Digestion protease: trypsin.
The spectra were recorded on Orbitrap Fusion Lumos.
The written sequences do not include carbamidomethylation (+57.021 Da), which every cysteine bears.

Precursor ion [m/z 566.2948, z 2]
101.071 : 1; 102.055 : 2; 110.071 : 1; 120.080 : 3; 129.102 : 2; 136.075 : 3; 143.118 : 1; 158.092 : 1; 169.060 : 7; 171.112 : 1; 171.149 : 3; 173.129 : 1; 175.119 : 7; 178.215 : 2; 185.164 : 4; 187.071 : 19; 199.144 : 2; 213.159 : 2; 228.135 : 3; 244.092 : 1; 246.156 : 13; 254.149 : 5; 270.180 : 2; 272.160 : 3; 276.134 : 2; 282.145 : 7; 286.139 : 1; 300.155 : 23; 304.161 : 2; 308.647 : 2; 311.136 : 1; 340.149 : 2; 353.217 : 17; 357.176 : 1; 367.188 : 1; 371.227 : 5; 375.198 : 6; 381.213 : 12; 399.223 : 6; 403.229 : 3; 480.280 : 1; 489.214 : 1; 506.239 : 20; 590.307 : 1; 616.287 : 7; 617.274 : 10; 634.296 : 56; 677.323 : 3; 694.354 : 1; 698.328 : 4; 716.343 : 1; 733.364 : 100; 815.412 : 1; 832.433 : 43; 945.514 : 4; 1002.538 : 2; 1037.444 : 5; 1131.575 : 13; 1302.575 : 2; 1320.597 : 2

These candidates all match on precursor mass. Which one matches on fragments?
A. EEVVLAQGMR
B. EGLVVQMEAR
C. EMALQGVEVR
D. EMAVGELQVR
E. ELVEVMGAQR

Answer: B, EGLVVQMEAR.

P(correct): 0.99
Labelled peaks: 175.119: y(1) | 246.156: y(2) | 375.198: y(3) | 506.239: y(4) | 634.296: y(5) | 733.364: y(6) | 367.188: y(6)^2 | 832.433: y(7) | 945.514: y(8) | 1002.538: y(9) | 187.071: b(2) | 300.155: b(3) | 399.223: b(4) | 158.092: y(1)-17 | 489.214: y(4)-17 | 616.287: y(5)-18 | 617.274: y(5)-17 | 308.647: y(5)-18^2 | 716.343: y(6)-17 | 815.412: y(7)-17 | 169.060: b(2)-18 | 282.145: b(3)-18 | 381.213: b(4)-18 | 480.280: b(5)-18 | 102.055: a(1) | 272.160: a(3) | 371.227: a(4) | 1131.575: p | 143.118: internal GL-28 | 171.112: internal GL | 171.149: internal VV-28 | 185.164: internal LV-28 | 199.144: internal VV | 213.159: internal LV | 228.135: internal VQ | 270.180: internal GLV | 101.071: imm. Q